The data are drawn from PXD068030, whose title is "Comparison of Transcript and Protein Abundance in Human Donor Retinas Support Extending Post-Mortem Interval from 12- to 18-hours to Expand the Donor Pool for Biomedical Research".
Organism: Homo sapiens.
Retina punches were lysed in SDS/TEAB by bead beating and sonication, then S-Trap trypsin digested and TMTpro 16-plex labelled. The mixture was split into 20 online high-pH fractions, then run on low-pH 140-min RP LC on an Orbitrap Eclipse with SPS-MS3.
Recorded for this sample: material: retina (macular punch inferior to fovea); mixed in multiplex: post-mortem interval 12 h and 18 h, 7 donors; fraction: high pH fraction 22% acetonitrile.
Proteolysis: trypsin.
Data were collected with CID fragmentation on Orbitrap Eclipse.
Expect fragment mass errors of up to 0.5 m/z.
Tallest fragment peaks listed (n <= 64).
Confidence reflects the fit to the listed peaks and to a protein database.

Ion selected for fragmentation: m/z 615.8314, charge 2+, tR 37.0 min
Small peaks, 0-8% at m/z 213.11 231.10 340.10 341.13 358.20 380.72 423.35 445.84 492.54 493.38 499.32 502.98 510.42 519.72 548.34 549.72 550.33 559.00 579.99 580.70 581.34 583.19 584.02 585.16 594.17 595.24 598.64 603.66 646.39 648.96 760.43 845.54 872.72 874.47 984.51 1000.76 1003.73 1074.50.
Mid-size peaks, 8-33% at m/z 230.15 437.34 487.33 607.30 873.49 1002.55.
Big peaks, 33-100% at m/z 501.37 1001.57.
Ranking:
  (tmtpro)-GHFNIQPN [almost certain, 99%]
Modified residues: a TMTpro tag on the N-terminus; Elemental formula: C49[13C]7H84N14[15N]2O15; Calculated mass: 1229.6478 Da; Precursor mass error: +0.4 ppm; Explained intensity: 72%; Cleavages seen: 5 of 7; Taxon: Homo sapiens; Measured neutral mass: 1229.648 Da; Peptide ends: one end was not made by the enzyme; Residues the ladder does not order: G1-H2, P7-N8
Peaks accounted for:
| m/z | ion |
|---|---|
| 230.15 | y2 |
| 340.10 | y3-H2O |
| 358.20 | y3 |
| 380.72 | b4++ |
| 437.34 | b5++ |
| 499.32 | b2 |
| 501.37 | b6++ |
| 646.39 | b3 |
| 760.43 | b4 |
| 845.54 | a5 |
| 873.49 | b5 |
| 874.47 | b5 13C |
| 1001.57 | b6 |
| 1002.55 | b6 13C |